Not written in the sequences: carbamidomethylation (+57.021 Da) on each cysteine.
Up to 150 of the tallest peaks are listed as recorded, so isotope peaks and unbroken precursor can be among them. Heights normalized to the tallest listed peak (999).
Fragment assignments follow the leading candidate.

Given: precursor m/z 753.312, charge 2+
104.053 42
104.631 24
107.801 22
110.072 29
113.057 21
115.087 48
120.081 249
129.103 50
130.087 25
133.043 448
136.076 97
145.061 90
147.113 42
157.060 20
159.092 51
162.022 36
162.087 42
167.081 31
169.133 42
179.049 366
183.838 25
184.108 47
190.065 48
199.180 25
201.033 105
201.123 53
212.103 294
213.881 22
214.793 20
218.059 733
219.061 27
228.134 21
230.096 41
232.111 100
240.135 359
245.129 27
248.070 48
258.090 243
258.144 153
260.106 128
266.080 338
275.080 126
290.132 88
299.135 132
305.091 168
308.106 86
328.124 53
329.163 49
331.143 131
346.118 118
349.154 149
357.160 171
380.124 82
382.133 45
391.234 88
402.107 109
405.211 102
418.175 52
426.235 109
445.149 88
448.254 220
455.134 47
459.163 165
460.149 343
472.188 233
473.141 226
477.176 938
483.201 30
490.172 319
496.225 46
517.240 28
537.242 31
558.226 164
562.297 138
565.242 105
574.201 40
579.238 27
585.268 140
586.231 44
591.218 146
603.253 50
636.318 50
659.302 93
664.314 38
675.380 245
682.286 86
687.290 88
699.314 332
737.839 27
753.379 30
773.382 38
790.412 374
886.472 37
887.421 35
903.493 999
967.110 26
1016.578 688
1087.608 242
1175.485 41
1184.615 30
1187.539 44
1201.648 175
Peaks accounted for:
y1: 179.049
y2: 266.080
y3: 380.124
y4: 477.176
y5: 591.218
y10: 1175.485
b2: 218.059
b3: 331.143
b6: 687.290
y2-H2O: 248.070
y4-H2O: 459.163
y4-NH3: 460.149
a2: 190.065
a6: 659.302
internal PNS: 299.135
internal PCV: 357.160
internal PCVD: 472.188
internal PCVDL: 585.268
internal PCVDLN: 699.314
C(cam) immonium: 133.043
b2 M+1: 219.061
Shortlist:
* GCLPCVDLNPNSC | 0.99
PTMs: only the fixed ones; Formula: C59H96N18O22S3; Bonds covered: 8 of 12; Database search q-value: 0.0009; From protein: ShKT domain-containing protein (NEMVEDRAFT_v1g241766, A7RZH9); Protein positions: 182-194; Taxon: Nematostella vectensis; Neutral mass: 1504.609 Da

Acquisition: In terms of species, the sample is from Nematostella vectensis. The peptides result from digestion with trypsin. Mass spectrometer: Q Exactive. Fragment peaks have been charge-reduced to 1+ wherever their charge could be determined.